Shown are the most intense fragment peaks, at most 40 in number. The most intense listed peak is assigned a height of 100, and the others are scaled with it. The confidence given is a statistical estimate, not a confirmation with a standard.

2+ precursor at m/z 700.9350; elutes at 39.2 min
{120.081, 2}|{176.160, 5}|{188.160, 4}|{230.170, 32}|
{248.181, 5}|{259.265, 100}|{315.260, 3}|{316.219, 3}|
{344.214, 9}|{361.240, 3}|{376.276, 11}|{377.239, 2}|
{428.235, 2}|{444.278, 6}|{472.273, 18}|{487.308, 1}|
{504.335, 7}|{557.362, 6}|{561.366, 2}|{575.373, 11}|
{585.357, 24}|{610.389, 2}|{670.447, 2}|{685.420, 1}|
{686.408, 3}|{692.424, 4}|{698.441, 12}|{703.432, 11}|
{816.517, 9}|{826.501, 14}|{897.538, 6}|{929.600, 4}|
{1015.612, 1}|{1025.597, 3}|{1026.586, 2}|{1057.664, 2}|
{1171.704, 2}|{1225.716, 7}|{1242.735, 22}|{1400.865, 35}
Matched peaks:
mz,ion
376.276,y1 +K(tmt)
504.335,y2 +Q
575.373,y3 +A
703.432,y4 +Q
816.517,y5 +I
929.600,y6 +L
1057.664,y7 +Q
344.214,b1 +(tmt)-N
472.273,b2 +Q
585.357,b3 +L
698.441,b4 +I
826.501,b5 +Q
897.538,b6 +A
1025.597,b7 +Q
487.308,y2-NH3
685.420,y4-H2O
686.408,y4-NH3
316.219,a1
444.278,a2
557.362,a3
670.447,a4
692.424,parent-NH3^2+
1400.865,parent
230.170,cleaved tag
Putative peptide: (tmt)-NQLIQAQK(tmt) 0.99
Formula: C56[13C]8H111N15[15N]2O17 | Precursor error: +0.1 ppm | Protein match: Central glycolytic genes regulator (cggR, O32253)

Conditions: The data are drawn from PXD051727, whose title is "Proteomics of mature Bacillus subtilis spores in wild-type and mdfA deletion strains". Biological source: Bacillus subtilis PY79. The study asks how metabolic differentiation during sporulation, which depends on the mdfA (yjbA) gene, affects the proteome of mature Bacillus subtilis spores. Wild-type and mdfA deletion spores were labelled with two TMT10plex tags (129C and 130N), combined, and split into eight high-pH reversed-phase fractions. Sample details: strain: PY79; material: mature spores; extract: high pH reversed-phase peptide fraction; fraction: 6. Enzymatic digestion was performed using trypsin. Instrument for these spectra: Orbitrap Fusion.